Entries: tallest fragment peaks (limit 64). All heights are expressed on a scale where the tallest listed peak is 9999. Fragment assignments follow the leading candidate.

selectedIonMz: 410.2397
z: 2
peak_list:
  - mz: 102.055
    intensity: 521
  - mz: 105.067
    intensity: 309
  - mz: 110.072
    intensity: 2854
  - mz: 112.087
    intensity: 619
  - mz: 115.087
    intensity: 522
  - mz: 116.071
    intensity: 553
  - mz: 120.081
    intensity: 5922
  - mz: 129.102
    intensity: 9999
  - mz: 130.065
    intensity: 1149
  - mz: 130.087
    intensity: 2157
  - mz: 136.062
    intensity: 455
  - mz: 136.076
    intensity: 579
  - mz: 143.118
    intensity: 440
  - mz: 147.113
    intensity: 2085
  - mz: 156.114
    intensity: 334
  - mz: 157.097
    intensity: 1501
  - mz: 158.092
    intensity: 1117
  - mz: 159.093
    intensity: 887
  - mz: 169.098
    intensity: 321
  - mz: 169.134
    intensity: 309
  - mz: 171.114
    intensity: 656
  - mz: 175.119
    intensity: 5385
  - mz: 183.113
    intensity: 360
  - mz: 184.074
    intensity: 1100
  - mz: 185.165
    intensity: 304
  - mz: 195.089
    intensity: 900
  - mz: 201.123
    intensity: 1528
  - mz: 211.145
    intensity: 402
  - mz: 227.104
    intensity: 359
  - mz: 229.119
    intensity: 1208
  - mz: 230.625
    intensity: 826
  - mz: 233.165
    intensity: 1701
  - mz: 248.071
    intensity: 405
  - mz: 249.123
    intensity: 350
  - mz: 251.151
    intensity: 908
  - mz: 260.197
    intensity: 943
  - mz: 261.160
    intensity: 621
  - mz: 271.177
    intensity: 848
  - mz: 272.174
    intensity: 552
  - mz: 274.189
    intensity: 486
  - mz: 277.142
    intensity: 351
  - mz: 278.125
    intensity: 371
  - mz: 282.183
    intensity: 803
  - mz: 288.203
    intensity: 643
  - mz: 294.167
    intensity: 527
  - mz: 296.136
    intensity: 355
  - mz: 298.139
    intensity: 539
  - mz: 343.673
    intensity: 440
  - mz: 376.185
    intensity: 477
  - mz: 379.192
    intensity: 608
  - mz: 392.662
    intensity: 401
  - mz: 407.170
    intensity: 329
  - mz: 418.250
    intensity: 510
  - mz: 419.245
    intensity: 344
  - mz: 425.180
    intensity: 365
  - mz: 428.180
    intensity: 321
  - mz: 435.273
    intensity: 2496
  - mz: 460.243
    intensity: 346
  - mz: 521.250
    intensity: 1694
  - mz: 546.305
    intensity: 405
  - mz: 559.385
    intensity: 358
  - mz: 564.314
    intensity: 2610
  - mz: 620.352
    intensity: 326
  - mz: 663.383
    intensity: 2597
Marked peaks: a2 (129.10), F immonium (120.08), y1 (175.12), y4 (564.31), y5 (663.38), y3 (435.27), int. FL-CO (233.17), int. VE-CO (201.12), b2 (157.10), int. VE (229.12), y1-NH3 (158.09), y2-NH3 (271.18), y2 (288.20), int. FL (261.16), R-NH3 immonium (112.09), E immonium (102.06), int. VEF (376.19), y4-H2O (546.31)
Putative peptide: GVVEFLR (very high)
PTMs: none
Theoretical neutral mass: 818.4650 Da
Precursor error: -0.2 ppm
Matched intensity: 57%
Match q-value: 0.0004
Protein: glucokinase (NCU00575, Q7SF75)
Location: 264-270
Taxon: Neurospora crassa
Observed mass: 818.465 Da
Order not fixed by the main ion series: G1-V2

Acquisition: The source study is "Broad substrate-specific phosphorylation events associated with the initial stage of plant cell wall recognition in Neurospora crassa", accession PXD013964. Organism(s): Neurospora crassa. Recorded for this sample: strain: FGSC 2489; genotype: wild type; medium: Vogel's salts, pre-grown on 2% sucrose; treatment: glucomannodextrins; dose: 2 mM; time: 2 minute; extract: IMAC phosphopeptide enrichment. Peptides were generated by digestion with trypsin. Acquisition instrument: Q Exactive.